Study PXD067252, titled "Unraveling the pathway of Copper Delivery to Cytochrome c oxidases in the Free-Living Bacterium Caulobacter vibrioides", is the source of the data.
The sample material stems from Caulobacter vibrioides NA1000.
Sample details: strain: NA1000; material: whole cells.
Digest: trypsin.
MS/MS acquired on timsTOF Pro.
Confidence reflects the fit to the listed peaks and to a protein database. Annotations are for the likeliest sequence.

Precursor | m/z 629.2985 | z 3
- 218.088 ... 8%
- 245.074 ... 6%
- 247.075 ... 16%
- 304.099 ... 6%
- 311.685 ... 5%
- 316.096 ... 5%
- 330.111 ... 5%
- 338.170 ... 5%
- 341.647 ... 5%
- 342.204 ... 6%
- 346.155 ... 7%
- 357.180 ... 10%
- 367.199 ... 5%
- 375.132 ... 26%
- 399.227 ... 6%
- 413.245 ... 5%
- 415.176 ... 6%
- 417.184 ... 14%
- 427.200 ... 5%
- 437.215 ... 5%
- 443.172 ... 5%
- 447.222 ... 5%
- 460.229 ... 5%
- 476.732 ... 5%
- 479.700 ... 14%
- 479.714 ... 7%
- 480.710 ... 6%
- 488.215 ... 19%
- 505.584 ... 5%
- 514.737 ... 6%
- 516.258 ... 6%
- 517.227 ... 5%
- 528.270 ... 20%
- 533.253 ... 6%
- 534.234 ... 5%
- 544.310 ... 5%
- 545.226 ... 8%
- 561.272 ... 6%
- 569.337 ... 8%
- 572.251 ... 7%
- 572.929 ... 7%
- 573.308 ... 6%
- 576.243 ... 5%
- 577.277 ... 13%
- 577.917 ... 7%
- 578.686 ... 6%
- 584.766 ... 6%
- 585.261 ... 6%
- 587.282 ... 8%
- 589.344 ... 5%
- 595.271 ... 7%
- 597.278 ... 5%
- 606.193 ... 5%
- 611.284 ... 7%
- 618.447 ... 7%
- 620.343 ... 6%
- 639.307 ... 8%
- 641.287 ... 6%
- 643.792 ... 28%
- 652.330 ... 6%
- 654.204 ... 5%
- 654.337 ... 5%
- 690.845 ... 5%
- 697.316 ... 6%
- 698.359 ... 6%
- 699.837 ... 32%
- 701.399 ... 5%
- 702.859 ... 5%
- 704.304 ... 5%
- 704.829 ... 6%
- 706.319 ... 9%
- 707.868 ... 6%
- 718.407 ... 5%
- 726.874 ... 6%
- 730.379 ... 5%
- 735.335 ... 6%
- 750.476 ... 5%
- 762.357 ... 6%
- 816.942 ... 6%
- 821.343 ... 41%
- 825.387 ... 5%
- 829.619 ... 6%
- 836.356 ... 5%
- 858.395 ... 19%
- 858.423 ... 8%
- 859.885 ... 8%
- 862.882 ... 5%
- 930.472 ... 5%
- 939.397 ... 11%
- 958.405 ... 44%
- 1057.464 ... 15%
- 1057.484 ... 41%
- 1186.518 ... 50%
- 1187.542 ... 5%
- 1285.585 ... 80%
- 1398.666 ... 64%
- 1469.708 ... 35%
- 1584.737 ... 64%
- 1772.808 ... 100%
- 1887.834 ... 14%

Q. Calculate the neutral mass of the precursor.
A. That works out to 1884.874 Da: (m/z − 1.00728) × 3.

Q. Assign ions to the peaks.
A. {"y5": 577.28, "y6 +E": 706.32, "y7 +D": 821.34, "y8 +H": 958.41, "y8^2+": 479.70, "y9 +V": 1057.46, "y10 +E": 1186.52, "y11 +V": 1285.59, "y12 +L": 1398.67, "y12^2+": 699.84, "y13 +A": 1469.71, "y14 +D": 1584.74, "y15^2+ +M": 858.40, "y16 +G": 1772.81, "b4": 417.18, "b5 +A": 488.22, "internal-MD": 247.08, "internal-GMD": 304.10, "internal-LVE": 342.20, "internal-GMDA": 375.13, "internal-DALV": 399.23}

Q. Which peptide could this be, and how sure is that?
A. LGMDALVEVHDEAEMAR
Chance of being right: 99%
Other possibilities: none

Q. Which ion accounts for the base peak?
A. m/z 1772.808 is identified as y16, representing the last 16 residues (GMDALVEVHDEAEMAR), charge 1+.

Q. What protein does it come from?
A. Indole-3-glycerol phosphate synthase (trpC, B8GWP9), residues 163 to 179.

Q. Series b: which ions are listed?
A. b4 and b5.